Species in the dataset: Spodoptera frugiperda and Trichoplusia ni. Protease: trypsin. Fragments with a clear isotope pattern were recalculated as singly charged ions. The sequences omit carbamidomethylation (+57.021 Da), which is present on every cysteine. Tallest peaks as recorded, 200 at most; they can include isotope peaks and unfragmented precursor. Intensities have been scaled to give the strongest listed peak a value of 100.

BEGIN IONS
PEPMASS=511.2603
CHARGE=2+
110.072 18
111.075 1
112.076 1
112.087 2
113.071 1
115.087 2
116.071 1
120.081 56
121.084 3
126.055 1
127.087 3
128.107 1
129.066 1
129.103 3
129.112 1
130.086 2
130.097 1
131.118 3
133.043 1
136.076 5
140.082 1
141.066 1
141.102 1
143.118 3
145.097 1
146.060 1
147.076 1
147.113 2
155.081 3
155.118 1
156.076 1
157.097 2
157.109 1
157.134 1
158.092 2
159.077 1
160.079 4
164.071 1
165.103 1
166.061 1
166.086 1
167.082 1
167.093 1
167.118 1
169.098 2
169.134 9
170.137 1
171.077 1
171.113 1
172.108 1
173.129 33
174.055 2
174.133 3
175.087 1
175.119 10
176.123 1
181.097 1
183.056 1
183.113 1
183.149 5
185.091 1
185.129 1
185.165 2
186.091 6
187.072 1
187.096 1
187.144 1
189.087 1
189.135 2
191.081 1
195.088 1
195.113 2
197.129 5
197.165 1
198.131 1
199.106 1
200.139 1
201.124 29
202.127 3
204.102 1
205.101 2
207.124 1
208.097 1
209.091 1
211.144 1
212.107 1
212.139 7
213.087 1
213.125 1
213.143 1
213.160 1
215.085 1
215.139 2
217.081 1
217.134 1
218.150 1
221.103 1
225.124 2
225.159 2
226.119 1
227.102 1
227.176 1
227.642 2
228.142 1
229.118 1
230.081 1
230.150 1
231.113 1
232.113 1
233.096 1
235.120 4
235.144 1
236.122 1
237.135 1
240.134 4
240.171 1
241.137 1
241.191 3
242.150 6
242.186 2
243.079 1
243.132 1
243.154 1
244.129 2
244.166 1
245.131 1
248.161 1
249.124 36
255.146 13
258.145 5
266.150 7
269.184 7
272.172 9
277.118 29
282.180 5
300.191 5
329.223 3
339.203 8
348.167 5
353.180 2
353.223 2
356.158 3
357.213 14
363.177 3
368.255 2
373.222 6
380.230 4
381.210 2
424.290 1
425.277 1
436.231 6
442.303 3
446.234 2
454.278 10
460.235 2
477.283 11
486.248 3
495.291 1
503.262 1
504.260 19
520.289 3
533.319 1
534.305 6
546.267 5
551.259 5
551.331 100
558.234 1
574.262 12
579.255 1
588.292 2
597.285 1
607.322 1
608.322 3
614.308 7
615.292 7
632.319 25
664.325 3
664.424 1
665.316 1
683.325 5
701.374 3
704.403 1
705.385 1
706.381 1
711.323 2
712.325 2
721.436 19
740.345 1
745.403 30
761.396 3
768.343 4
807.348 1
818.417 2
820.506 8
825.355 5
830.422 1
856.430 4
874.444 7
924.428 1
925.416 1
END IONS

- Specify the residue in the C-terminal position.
  Arginine, written R.

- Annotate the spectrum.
  175.119,y1 +R
272.172,y2 +P
373.222,y3 +T
504.260,y4 +M
632.319,y5 +Q
745.403,y6 +I
874.444,y7 +E
277.118,b2 +FE
157.109,y1-H2O
158.092,y1-NH3
255.146,y2-NH3
486.248,y4-H2O
614.308,y5-H2O
615.292,y5-NH3
856.430,y7-H2O
249.124,a2
112.087,imm. R-NH3
120.081,imm. F
129.112,imm. R
121.084,imm. F M+1
176.123,y1 M+1

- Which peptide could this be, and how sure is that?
  FEIQMTPR, 99%

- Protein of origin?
  phosphoinositide 5-phosphatase (LOC118273109, A0A2H1VXR7, Spodoptera frugiperda), residues 108 to 115; number of other genes with the same peptide: 1.

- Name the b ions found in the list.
  b2.

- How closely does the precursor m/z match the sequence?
  Theory gives m/z 511.2604; the error is then -0.2 ppm.

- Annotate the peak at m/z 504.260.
  Ion y4 is the peak at m/z 504.260: the last 4 residues (MTPR), charge 1+.